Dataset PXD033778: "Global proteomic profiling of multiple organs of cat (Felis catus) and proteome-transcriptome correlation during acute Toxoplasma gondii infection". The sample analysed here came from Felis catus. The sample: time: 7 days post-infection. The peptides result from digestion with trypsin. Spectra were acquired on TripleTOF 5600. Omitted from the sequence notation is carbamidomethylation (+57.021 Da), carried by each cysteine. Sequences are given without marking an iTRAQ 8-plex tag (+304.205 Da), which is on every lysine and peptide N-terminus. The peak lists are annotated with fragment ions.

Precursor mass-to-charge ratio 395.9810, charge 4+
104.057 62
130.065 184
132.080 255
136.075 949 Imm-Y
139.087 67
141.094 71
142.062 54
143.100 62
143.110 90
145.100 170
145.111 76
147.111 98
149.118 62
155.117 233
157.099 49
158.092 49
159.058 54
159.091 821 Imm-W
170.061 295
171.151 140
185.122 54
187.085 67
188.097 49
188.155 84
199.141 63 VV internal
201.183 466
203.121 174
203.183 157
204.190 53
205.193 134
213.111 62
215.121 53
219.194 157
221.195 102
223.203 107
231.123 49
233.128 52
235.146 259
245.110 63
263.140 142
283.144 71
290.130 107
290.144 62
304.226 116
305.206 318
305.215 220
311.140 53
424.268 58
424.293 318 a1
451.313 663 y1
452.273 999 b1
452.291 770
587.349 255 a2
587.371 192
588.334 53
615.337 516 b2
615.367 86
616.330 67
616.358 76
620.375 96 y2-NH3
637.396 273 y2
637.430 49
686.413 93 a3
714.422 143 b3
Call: FYVVMWK
Match probability: 0.98
Mass error: -6.1 ppm | Measured neutral mass: 1579.895 Da